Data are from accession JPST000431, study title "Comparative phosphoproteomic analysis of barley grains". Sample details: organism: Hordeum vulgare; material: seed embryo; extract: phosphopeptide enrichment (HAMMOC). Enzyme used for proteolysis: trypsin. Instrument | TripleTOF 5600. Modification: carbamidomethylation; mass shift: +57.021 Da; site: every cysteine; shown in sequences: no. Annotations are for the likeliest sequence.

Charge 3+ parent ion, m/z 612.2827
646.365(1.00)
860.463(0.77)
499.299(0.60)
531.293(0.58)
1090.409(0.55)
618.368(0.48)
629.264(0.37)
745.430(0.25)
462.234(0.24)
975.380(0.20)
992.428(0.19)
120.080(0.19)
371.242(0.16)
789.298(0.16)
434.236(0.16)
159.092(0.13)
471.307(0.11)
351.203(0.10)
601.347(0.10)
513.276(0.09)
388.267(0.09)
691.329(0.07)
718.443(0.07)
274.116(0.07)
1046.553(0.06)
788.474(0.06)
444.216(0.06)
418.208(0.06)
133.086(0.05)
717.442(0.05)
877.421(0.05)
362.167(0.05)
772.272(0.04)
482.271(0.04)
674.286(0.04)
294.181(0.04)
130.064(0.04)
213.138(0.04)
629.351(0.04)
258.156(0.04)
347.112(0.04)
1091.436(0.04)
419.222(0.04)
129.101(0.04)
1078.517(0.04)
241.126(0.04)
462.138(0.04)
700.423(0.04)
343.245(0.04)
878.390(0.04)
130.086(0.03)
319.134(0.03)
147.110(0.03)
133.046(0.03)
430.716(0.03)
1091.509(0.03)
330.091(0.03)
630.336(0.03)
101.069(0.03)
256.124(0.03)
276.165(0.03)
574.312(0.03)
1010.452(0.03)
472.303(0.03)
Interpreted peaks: {"147.110": "y1 +K", "294.181": "y2 +F", "351.203": "y3 +G", "629.264": "y5 +PT(+79.97)", "789.298": "y6 +C", "975.380": "y7 +W", "1090.409": "y8 +D", "258.156": "b2 +RT", "371.242": "b3 +I", "499.299": "b4 +Q", "646.365": "b5 +F", "745.430": "b6 +V", "860.463": "b7 +D", "1046.553": "b8 +W", "129.101": "y1-18", "130.086": "y1-17", "434.236": "y4-98", "531.293": "y5-98", "691.329": "y6-98", "772.272": "y6-17", "992.428": "y8-98", "1091.509": "y9-98", "241.126": "b2-17", "482.271": "b4-17", "629.351": "b5-17", "343.245": "a3", "471.307": "a4", "717.442": "a6", "120.080": "F immonium", "159.092": "W immonium"}
Leading candidate: RTIQFVDWCPT(+79.97)GFK
Confidence: high
Close rivals: none close
Mods: phosphorylation on T11; Elemental formula: C81H120N21O24PS; Error: -0.6 ppm; Explained intensity: 74%; Bond coverage: 11 of 13; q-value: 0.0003; Measured neutral mass: 1833.826 Da; Stretches of unproven order: R1-T2, P10-T11